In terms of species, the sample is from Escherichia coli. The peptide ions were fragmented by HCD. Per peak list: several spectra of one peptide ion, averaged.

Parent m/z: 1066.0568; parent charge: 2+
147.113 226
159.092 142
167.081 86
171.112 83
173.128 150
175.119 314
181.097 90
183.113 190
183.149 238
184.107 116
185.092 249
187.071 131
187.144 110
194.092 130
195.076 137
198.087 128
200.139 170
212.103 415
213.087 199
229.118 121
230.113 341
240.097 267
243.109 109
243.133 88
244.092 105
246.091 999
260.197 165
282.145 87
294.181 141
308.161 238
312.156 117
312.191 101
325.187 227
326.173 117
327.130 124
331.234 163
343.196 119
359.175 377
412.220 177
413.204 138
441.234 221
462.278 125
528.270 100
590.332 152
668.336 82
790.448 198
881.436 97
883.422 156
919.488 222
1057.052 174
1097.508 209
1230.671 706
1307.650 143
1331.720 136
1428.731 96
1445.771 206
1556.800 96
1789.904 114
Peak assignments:
147.113: y1
212.103: b2-H2O
213.087: b2-NH3
230.113: b2
243.109: internal QN
243.133: internal LE
260.197: y2
294.181: internal PTL-H2O
312.191: internal PTL
325.187: b3-H2O
326.173: b3-NH3
331.234: y3
343.196: b3
412.220: b4-H2O
413.204: b4-NH3
441.234: internal PTLE
462.278: y4
528.270: internal PTLES
590.332: y5
668.336: b6-H2O
790.448: y7
883.422: b8-H2O
919.488: y8
1057.052: prec-H2O++
1230.671: y11
1331.720: y12
1445.771: y13
1556.800: y14-NH3
Suggested sequence: QTLSQQNTPTLESLQMALK (firm)
Formula: C90H155N25O32S; Explained intensity: 49%; Backbone bonds with an ion: 12 of 18; Order not shown by the fragments: Q1-T2, S4-Q6, P9-L11, S13-L14